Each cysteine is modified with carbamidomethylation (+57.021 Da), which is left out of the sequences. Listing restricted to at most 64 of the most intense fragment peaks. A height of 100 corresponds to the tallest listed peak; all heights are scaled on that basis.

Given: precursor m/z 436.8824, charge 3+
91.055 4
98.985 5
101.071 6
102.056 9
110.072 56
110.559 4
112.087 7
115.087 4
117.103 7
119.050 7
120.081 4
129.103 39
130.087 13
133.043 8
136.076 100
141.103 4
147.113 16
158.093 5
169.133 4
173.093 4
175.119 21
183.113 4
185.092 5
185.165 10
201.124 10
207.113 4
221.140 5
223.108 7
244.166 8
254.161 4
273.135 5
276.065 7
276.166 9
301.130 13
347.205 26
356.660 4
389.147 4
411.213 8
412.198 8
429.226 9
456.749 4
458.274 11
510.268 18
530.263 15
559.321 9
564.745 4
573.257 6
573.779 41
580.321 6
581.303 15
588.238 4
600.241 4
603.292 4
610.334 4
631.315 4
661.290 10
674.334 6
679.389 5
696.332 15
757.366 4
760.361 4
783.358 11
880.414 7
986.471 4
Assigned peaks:
m/z 110.072: imm H
m/z 112.087: imm R-NH3
m/z 136.076: imm Y
m/z 158.093: y1-NH3
m/z 173.093: int(AT)
m/z 175.119: y1
m/z 185.092: int(PS)
m/z 273.135: int(YH-CO)
m/z 276.166: y2
m/z 301.130: int(YH)
m/z 347.205: y3
m/z 411.213: b3-H2O
m/z 412.198: b3-NH3
m/z 429.226: b3
m/z 510.268: y4
m/z 581.303: y5
m/z 696.332: y6
m/z 783.358: y7
m/z 880.414: y8
What it could be:
1. KYHPSDAYATR (confident)
Modifications: none
Precursor mass error: -0.4 ppm
Cleavages seen: 8 of 10
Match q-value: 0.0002
Precursor neutral mass: 1307.625 Da
Order not shown by the fragments: K1-H3

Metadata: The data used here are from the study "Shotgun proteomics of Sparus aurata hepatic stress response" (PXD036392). The analysed material came from Sparus aurata. Protein cleavage by trypsin. Instrument for these spectra: Q Exactive.